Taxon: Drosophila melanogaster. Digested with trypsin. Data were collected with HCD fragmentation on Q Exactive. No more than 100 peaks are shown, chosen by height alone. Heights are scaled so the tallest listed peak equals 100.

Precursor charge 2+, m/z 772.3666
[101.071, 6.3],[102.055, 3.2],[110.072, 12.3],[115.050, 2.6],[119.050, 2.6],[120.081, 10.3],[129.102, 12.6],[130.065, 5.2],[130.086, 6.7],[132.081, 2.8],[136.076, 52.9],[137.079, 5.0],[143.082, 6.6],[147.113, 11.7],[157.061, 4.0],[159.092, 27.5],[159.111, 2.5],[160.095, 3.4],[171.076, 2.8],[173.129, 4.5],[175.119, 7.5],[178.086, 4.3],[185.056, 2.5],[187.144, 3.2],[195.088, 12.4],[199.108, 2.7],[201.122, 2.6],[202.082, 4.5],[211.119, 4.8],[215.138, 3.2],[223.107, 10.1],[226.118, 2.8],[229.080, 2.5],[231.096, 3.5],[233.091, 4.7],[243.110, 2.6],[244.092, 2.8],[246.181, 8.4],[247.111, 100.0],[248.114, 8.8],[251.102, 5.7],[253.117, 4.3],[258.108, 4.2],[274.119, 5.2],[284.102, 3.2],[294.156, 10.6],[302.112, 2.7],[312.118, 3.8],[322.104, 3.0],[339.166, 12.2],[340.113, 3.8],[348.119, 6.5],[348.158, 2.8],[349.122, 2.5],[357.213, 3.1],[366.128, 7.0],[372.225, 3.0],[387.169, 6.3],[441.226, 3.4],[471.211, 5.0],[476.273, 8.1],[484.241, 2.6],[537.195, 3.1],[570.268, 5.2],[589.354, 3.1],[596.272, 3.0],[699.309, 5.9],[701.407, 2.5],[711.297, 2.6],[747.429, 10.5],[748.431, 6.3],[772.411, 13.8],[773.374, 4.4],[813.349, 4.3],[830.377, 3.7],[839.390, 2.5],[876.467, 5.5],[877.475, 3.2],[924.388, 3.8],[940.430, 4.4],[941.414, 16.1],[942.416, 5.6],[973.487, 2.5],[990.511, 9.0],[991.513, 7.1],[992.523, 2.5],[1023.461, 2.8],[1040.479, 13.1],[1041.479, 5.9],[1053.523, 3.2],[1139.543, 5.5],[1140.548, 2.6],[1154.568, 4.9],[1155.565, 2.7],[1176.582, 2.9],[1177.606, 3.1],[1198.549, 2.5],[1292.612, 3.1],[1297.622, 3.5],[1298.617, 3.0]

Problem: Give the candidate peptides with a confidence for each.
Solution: GHVFEENQVVGTPM
Certainty: 99%
Next best: none

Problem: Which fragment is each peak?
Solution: 101.071 = imm(Q) | 102.055 = imm(E) | 110.072 = imm(H) | 120.081 = imm(F) | 195.088 = b2 | 247.111 = y2 | 248.114 = y2 M+1 | 294.156 = b3 | 348.158 = y3 | 357.213 = internal VVGT | 387.169 = y4-H2O | 441.226 = b4 | 471.211 = b8 2+ | 570.268 = b5 | 699.309 = b6 | 813.349 = b7 | 924.388 = b8-NH3 | 941.414 = b8 | 942.416 = b8 M+1 | 1023.461 = b9-NH3 | 1040.479 = b9 | 1041.479 = b9 M+1 | 1139.543 = b10 | 1140.548 = b10 M+1 | 1297.622 = b12 | 1298.617 = b12 M+1

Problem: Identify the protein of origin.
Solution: Eukaryotic translation elongation factor 2 (eEF2, P13060), residues 754 to 767.

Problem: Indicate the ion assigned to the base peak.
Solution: mz=247.111; ion=y2; description=the last 2 residues (PM), charge 1+